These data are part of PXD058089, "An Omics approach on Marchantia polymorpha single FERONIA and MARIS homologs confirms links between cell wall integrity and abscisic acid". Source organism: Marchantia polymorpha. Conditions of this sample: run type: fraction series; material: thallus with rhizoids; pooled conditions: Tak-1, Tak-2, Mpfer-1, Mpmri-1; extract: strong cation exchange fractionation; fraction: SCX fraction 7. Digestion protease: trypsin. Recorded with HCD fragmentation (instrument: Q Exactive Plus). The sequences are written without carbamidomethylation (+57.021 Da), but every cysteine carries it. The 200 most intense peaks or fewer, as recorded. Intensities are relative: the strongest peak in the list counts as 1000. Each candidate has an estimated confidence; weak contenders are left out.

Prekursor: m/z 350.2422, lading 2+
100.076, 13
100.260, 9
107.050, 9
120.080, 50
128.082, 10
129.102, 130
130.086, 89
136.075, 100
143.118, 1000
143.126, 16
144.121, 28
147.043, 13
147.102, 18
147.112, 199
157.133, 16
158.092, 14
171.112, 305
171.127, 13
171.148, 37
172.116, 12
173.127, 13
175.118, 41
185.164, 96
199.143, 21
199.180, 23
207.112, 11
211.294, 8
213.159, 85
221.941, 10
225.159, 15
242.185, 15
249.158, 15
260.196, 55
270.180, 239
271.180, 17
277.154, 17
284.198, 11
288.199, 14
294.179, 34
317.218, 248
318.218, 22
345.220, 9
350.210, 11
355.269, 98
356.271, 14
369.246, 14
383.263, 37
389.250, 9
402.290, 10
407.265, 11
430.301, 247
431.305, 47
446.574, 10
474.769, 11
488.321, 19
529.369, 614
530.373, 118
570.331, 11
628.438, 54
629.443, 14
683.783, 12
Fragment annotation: {"147.112": "y1+", "260.196": "y2+", "317.218": "y3+", "430.301": "y4+", "529.369": "y5+", "628.438": "y6+", "171.112": "b2+", "270.180": "b3+", "383.263": "b4+", "129.102": "y1-H2O+", "130.086": "y1-NH3+", "143.118": "a2+", "242.185": "a3+", "355.269": "a4+", "171.148": "internal VV-CO", "185.164": "internal VL-CO", "199.143": "internal VV", "213.159": "internal VL", "284.198": "internal LGI", "369.246": "internal VVLG", "144.121": "a2+ isotope", "172.116": "b2+ isotope", "318.218": "y3+ isotope", "356.271": "a4+ isotope", "431.305": "y4+ isotope", "530.373": "y5+ isotope", "629.443": "y6+ isotope"}
Candidate sequences:
  AVVLGIK, almost certain
Calculated mass: 698.4691 Da; Error: +1.1 ppm; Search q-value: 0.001; Neutral mass: 698.470 Da; Stretches of unproven order: none